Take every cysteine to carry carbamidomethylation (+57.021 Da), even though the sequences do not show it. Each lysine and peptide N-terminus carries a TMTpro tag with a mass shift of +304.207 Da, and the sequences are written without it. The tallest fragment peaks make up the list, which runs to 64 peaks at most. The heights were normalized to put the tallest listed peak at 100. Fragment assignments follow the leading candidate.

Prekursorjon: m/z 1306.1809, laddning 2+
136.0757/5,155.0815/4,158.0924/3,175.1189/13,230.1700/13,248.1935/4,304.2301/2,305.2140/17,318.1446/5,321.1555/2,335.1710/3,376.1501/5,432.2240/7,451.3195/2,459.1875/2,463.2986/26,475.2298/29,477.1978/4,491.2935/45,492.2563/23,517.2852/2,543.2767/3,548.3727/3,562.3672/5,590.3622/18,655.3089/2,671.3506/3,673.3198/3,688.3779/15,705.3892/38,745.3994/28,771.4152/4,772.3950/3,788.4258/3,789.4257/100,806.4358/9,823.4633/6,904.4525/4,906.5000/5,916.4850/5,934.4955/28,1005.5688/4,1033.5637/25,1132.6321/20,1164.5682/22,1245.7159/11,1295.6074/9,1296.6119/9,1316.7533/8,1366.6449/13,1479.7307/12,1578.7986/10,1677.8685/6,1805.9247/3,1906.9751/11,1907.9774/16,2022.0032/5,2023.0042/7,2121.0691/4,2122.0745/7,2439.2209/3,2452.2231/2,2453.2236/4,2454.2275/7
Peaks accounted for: {"175.1189": "y1", "492.2563": "y4", "688.3779": "y6", "789.4257": "y7", "904.4525": "y8", "1164.5682": "y10", "1295.6074": "y11", "1366.6449": "y12", "1479.7307": "y13", "1578.7986": "y14", "1677.8685": "y15", "1805.9247": "y16", "1906.9751": "y17", "2022.0032": "y18", "2121.0691": "y19", "491.2935": "b1", "590.3622": "b2", "705.3892": "b3", "806.4358": "b4", "934.4955": "b5", "1033.5637": "b6", "1132.6321": "b7", "1245.7159": "b8", "1316.7533": "b9", "158.0924": "y1-NH3", "321.1555": "y2-NH3", "475.2298": "y4-NH3", "671.3506": "y6-NH3", "771.4152": "y7-H2O", "772.3950": "y7-NH3", "788.4258": "b4-H2O", "916.4850": "b5-H2O", "463.2986": "a1", "562.3672": "a2", "906.5000": "a5", "1005.5688": "a6", "155.0815": "internal PG", "318.1446": "internal PGY", "376.1501": "internal PYD", "477.1978": "internal PYDT", "673.3198": "internal PYDTPV", "136.0757": "Imm-Y", "305.2140": "tag ion", "1296.6119": "y11 isotope", "1907.9774": "y17 isotope", "2023.0042": "y18 isotope", "2122.0745": "y19 isotope"}
Top candidate: WVDTQVVLAMPYDTPVPGYR
How sure: 99%
Mods: only the fixed ones; Formula: C115[13C]7H184N26[15N]2O33S

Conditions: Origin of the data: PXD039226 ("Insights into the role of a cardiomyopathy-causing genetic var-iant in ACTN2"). Sample: Mus musculus. Experimental condition: strain: C57BL/6J; material: embryonic heart ventricle; time: embryonic day 15.5; multiplexed genotypes: wild type and homozygous Actn2 p.Met228Thr (6 each). The digest was prepared with trypsin. Acquisition instrument: Q Exactive HF.